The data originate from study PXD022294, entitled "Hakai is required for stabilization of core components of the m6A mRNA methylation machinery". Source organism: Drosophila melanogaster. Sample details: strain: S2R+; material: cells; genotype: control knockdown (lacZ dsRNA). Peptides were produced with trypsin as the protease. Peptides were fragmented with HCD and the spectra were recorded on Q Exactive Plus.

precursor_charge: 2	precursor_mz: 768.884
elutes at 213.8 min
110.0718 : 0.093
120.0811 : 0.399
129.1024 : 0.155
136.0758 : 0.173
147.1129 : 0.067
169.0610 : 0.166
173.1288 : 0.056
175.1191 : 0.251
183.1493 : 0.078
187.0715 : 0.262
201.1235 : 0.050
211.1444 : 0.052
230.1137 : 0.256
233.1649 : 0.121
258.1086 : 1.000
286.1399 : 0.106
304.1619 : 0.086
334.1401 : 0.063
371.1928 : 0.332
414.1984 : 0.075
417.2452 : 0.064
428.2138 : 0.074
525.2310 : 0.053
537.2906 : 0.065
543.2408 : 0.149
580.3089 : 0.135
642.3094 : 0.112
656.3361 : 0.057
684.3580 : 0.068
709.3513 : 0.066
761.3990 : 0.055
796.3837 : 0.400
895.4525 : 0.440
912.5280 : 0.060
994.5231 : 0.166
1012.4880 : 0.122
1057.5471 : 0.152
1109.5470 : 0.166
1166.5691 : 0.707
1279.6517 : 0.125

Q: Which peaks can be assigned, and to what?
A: b3 (258.1086), y10 (1166.5691), y7 (895.4525), y6 (796.3837), b4 (371.1928), b2 (187.0715), a3 (230.1137), y1 (175.1191), immonium Y (136.0758), b2-H2O (169.0610), y9 (1109.5470), y8 (994.5231), b6 (543.2408), y4 (580.3089), y11 (1279.6517), b7 (642.3094), internal LGD (286.1399), y2 (304.1619), b5 (428.2138), y5 (709.3513), y3 (417.2452), b6-H2O (525.2310)

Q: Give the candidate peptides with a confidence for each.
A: (ac)-SGALGDVVSEYLER
Conf.: almost certain, 99%

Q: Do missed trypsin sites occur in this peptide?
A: Zero missed sites.

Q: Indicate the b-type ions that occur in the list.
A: b2, b3, b4, b5, b6 and b7.